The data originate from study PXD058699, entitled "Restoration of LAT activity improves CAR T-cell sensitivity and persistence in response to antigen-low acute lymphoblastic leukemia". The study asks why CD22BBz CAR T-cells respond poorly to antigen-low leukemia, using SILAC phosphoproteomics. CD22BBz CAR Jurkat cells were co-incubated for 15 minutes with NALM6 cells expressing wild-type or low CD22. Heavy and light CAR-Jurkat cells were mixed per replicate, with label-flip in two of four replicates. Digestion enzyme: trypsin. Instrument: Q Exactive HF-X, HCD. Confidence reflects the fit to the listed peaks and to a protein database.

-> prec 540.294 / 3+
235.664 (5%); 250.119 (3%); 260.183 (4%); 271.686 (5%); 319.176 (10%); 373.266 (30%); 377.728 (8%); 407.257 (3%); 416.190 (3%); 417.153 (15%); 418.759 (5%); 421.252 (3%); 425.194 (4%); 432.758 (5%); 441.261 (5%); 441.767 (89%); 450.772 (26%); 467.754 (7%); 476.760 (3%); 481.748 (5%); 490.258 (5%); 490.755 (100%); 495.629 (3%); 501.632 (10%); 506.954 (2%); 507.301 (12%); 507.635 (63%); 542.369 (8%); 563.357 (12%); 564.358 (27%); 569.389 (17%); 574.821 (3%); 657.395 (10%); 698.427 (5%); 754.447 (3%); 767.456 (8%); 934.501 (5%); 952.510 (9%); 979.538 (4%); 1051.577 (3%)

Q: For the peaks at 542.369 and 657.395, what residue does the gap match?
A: Observed difference: 115.026. Matching residue: aspartate (D). Residue mass: 115.027.

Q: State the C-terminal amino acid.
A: That is lysine (K).

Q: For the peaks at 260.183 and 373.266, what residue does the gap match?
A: The gap equals 113.083 and corresponds to leucine or isoleucine (L/I), which has a residue mass of 113.084.

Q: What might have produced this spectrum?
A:
  R[Label:13C(6)]PLPVES[Phospho]PDTQR[Label:13C(6)]K[Label:2H(4)]: secure, 99%

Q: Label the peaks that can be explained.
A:
mz,ion
542.369,y_4
271.686,y_4 2+
657.395,y_5
754.447,y_6
377.728,y_6 2+
260.183,b_2
373.266,b_3
235.664,b_4 2+
569.389,b_5
698.427,b_6
481.748,b_8 2+
952.510,y_8-H3PO4
476.760,y_8-H3PO4 2+
1051.577,y_9-H3PO4
574.821,y_10-H3PO4 2+
767.456,b_7-H3PO4
432.758,b_8-H3PO4 2+
979.538,b_9-H3PO4
507.635,p-H3PO4 3+